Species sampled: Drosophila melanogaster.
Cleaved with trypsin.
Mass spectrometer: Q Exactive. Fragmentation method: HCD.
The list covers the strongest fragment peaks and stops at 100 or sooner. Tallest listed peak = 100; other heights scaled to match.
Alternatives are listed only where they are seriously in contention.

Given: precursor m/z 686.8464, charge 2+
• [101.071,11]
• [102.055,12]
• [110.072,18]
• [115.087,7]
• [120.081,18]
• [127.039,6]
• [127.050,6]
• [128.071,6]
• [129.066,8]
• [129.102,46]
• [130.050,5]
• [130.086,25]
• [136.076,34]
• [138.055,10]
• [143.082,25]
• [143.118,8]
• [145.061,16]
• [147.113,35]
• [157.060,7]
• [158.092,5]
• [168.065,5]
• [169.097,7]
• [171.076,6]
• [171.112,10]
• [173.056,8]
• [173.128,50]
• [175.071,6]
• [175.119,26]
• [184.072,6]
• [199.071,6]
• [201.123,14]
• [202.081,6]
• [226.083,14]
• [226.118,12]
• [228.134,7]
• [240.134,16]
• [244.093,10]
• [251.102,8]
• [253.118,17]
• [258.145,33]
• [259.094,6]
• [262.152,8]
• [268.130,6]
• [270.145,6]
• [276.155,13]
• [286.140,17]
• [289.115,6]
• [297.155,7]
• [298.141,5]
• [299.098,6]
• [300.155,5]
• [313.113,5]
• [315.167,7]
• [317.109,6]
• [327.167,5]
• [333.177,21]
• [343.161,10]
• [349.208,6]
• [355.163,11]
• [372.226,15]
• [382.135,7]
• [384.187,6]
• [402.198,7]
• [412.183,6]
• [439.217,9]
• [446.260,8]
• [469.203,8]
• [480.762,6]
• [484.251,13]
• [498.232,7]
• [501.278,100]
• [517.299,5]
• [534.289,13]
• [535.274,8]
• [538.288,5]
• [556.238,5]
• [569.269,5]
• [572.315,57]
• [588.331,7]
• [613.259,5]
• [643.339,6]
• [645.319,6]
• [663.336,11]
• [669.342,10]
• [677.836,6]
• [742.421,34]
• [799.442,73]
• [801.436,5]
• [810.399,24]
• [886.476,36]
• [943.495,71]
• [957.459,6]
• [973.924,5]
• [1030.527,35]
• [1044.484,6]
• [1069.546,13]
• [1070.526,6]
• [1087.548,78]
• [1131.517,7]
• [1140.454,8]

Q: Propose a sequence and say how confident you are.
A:
1. N[Deamidated]GIGSGSGGLAPAASR, 0.98

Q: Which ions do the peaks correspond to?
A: {"y1 +R": 175.12, "y2 +S": 262.15, "y5 +PAA": 501.28, "y6 +A": 572.32, "y8 +GL": 742.42, "y9 +G": 799.44, "y10 +S": 886.48, "y11 +G": 943.50, "y12 +S": 1030.53, "y13 +G": 1087.55, "b2 +N[Deamidated]G": 173.06, "b3 +I": 286.14, "b4 +G": 343.16, "y1-17": 158.09, "y5-17": 484.25, "y13-18": 1069.55, "y13-17": 1070.53, "y13-18^2": 535.27, "b3-18": 268.13, "b5-18": 412.18, "b6-18": 469.20, "b7-18": 556.24, "b8-18": 613.26, "a2": 145.06, "a3": 258.15, "a4": 315.17, "parent-18^2": 677.84, "int. AA-28": 115.09, "int. AA": 143.08, "int. GI-28": 143.12, "int. AP": 169.10, "int. GI": 171.11, "int. GSG-18": 184.07, "int. GSG": 202.08, "int. GIG": 228.13, "int. APA": 240.13, "int. GSGS": 289.12, "int. PAAS": 327.17}

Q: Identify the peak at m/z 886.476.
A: It is y10 at m/z 886.476: the last 10 residues (SGGLAPAASR), charge 1+.

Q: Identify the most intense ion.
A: At m/z 501.278 the ion is y5, which denotes the last 5 residues (PAASR), charge 1+.

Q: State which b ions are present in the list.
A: b2, b3 and b4.

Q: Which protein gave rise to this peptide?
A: MIP01221p (SC35-RB, C1C547), residues 175 to 190 (shared; other genes: 1).